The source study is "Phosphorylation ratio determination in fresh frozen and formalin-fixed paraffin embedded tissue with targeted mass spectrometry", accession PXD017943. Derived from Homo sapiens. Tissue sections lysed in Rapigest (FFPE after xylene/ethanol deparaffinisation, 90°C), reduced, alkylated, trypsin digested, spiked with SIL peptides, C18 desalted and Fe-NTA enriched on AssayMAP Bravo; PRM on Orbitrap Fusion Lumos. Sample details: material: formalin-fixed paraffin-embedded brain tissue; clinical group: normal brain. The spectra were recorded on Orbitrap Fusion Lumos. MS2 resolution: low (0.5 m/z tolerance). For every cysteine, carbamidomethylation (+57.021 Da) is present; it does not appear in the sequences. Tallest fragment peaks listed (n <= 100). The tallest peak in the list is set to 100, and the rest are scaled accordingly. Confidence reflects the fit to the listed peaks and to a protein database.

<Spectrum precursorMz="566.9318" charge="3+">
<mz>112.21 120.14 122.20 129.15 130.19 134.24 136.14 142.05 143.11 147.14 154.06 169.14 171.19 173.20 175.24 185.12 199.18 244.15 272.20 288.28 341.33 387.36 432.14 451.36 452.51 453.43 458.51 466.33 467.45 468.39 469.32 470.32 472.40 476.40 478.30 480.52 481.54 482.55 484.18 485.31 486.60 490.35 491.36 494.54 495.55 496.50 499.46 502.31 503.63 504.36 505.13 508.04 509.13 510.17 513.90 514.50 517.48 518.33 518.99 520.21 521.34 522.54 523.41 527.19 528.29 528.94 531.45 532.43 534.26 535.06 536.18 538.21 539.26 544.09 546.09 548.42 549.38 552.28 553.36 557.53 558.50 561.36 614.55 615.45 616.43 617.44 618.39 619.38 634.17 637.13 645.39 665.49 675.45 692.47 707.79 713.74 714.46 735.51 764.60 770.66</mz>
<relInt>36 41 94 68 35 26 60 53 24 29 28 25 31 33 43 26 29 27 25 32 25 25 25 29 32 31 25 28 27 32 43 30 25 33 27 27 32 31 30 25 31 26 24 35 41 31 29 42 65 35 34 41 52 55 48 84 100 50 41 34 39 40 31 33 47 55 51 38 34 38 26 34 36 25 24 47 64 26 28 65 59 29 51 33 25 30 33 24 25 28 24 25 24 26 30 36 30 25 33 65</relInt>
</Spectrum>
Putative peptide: KPLTSGM(ox)DAS(ph)ELTPR
How sure: 0.35
Alternative assignments: KPLT(ph)SGM(ox)DASELTPR, 0.30; KPLTS(ph)GM(ox)DASELTPR, 0.20; KPLTSGM(ox)DASELT(ph)PR, 0.10
Localization is not certain.
Source protein: Exophilin-5 (EXPH5, Q8NEV8) | Residues: 1141-1155
Assigned peaks for the first candidate: 175.24 (y1); 272.20 (y2); 527.19 (b5); 534.26 (precursor-H3PO4^3+); 665.49 (b13-H3PO4^2+)